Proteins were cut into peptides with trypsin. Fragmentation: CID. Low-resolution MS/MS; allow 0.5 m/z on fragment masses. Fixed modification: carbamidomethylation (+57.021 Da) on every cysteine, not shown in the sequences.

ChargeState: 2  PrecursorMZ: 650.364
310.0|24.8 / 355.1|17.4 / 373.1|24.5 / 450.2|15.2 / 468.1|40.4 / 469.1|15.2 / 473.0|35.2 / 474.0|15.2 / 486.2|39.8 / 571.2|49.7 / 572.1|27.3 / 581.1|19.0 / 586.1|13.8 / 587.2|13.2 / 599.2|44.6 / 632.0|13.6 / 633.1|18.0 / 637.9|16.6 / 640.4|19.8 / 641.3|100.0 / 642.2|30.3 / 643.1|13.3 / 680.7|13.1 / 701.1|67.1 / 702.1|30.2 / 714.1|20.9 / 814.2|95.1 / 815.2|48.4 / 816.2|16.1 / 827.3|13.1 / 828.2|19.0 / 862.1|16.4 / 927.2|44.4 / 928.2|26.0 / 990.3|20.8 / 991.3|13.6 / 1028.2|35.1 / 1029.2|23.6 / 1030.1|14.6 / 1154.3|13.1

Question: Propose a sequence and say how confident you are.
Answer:
- SALTLLDIYYK (confident, 99%)

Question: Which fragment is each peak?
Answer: y2 = 310.0, b4-H2O = 355.1, b4 = 373.1, b5-H2O = 468.1, b5-H2O iso1 = 469.1, y3 = 473.0, y3 iso1 = 474.0, b5 = 486.2, y9++ = 571.2, b6-H2O = 581.1, y4 = 586.1, b6 = 599.2, p-H2O++ = 641.3, y5 = 701.1, y5 iso1 = 702.1, b7 = 714.1, y6 = 814.2, y6 iso1 = 815.2, b8 = 827.3, y7 = 927.2, y7 iso1 = 928.2, b9 = 990.3, b9 iso1 = 991.3, y8 = 1028.2, y8 iso1 = 1029.2